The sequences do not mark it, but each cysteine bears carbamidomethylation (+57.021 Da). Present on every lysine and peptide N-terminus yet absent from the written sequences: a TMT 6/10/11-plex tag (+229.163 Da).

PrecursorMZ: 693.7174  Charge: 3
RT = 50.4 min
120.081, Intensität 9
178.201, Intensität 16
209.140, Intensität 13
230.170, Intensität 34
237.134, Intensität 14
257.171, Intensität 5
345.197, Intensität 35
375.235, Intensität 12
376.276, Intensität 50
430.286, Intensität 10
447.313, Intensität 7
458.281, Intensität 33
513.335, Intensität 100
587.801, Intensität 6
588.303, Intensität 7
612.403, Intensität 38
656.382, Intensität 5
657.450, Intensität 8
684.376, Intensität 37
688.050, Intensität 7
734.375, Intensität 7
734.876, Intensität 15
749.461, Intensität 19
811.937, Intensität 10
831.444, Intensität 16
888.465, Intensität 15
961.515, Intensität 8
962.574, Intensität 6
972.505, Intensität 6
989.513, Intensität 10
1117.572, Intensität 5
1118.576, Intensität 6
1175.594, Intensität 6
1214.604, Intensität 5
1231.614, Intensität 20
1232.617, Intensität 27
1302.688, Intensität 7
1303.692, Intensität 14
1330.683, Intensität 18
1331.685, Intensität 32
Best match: DLPEFGTQGGVHVHK
Match probability: 99%
Explained intensity: 80%
Backbone bonds with an ion: 12 of 14
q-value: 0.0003
Protein match: Xylulose kinase (Xylb, Q3TNA1)
Residues: 57-71
Neutral mass: 2078.130 Da
Order not fixed by the main ion series: P3-E4
Fragment ions:
120.081, Intensität 9 (imm F)
178.201, Intensität 16 (unassigned)
209.140, Intensität 13 (int. VH-28)
230.170, Intensität 34 (cleaved tag)
237.134, Intensität 14 (int. VH)
257.171, Intensität 5 (y2^2)
345.197, Intensität 35 (b1)
375.235, Intensität 12 (y4^2)
376.276, Intensität 50 (y1)
430.286, Intensität 10 (a2)
447.313, Intensität 7 (unassigned)
458.281, Intensität 33 (b2)
513.335, Intensität 100 (y2)
587.801, Intensität 6 (unassigned)
588.303, Intensität 7 (unassigned)
612.403, Intensität 38 (y3)
656.382, Intensität 5 (a4)
657.450, Intensität 8 (unassigned)
684.376, Intensität 37 (b4)
688.050, Intensität 7 (unassigned)
734.375, Intensität 7 (b12^2)
734.876, Intensität 15 (unassigned)
749.461, Intensität 19 (y4)
811.937, Intensität 10 (unassigned)
831.444, Intensität 16 (b5)
888.465, Intensität 15 (b6)
961.515, Intensität 8 (a7)
962.574, Intensität 6 (y7)
972.505, Intensität 6 (unassigned)
989.513, Intensität 10 (b7)
1117.572, Intensität 5 (b8)
1118.576, Intensität 6 (b8 13C)
1175.594, Intensität 6 (unassigned)
1214.604, Intensität 5 (unassigned)
1231.614, Intensität 20 (b10)
1232.617, Intensität 27 (b10 13C)
1302.688, Intensität 7 (a11)
1303.692, Intensität 14 (unassigned)
1330.683, Intensität 18 (b11)
1331.685, Intensität 32 (unassigned)

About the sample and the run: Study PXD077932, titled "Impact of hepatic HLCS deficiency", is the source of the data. Source species: Mus musculus. Sample conditions: run type: fraction series; material: liver; genotype: Hlcs floxed; time: 24 h fasted; tmt mix: eGFP-injected control and iCre-injected Hlcs liver knockout; fraction: 3. The proteins had been digested by trypsin. Instrument: Orbitrap Fusion Lumos (fragmentation by HCD).